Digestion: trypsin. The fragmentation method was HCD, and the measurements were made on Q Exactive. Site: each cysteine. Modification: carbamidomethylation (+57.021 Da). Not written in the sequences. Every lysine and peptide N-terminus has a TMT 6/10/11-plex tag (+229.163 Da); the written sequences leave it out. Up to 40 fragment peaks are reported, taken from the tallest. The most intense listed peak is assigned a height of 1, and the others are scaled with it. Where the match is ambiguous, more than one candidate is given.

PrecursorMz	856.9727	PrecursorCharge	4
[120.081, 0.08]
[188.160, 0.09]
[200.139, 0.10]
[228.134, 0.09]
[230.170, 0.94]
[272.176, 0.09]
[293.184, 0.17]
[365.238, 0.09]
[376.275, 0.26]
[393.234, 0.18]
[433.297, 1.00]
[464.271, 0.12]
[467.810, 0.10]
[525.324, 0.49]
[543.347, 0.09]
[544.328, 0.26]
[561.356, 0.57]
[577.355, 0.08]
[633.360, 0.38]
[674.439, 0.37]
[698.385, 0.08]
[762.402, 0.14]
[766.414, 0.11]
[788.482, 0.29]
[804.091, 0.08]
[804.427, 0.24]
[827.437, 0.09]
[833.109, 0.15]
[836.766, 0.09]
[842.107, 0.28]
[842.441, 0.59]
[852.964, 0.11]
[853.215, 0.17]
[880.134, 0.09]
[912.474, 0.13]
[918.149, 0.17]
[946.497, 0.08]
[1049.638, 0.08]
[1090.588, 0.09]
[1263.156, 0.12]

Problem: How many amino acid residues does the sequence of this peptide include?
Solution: It contains 23 residues.

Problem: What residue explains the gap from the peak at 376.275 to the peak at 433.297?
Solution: Taking the difference yields 57.022, in agreement with glycine (G), residue mass 57.021.

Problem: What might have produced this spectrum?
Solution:
1. YALKDTDEEVREFLQNNLNLQGK - 0.99

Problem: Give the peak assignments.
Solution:
- y1+, 376.275
- y2+, 433.297
- y3+, 561.356
- y4+, 674.439
- y5+, 788.482
- b1+, 393.234
- b2+, 464.271
- b3+, 577.355
- b4++, 467.810
- b5+, 1049.638
- b5++, 525.324
- b7++, 633.360
- b9++, 762.402
- b16+++, 804.091
- b17+++, 842.107
- y3-H2O+, 543.347
- y3-NH3+, 544.328
- a1+, 365.238
- NL-CO internal, 200.139
- NL internal, 228.134
- imm. F, 120.081
- tag ion, 230.170
- b17+++ M+1, 842.441

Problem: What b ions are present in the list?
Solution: b1, b2, b3, b4, b5, b7, b9, b16 and b17.

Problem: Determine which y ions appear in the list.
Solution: y1, y2, y3, y4 and y5.